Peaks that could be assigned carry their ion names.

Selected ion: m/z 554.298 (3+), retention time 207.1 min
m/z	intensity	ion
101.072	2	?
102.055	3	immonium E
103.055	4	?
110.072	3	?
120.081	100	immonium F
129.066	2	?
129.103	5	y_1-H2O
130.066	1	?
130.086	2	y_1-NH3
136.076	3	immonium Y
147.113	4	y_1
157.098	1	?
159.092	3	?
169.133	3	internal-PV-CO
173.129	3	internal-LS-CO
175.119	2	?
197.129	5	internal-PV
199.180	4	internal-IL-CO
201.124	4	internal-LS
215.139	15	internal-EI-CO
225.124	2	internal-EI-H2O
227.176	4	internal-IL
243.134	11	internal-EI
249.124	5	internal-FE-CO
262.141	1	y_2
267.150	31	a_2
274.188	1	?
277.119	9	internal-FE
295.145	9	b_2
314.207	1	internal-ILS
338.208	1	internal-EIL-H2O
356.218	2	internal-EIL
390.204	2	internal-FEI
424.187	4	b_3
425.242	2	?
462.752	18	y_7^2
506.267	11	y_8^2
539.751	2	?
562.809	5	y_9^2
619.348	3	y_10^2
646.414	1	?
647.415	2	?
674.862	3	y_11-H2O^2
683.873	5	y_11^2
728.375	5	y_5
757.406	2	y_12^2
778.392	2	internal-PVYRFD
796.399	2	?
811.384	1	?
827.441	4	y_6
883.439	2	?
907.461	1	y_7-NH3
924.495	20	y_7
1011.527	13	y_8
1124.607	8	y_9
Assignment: FFEILSPVYRFDK (confidence 99%)
Mods: none
Monoisotopic mass: 1659.8661 Da
Matched intensity: 91%
Cleavages seen: 10 of 12
From protein: Focal adhesion kinase 1 (PTK2, Q05397)
Neutral mass: 1659.872 Da
Residues whose order the peaks leave open: Y9-F11

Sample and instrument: The sample was prepared from Homo sapiens. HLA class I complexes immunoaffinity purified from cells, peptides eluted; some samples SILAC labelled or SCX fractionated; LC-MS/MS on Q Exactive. The peptide ions were fragmented by HCD.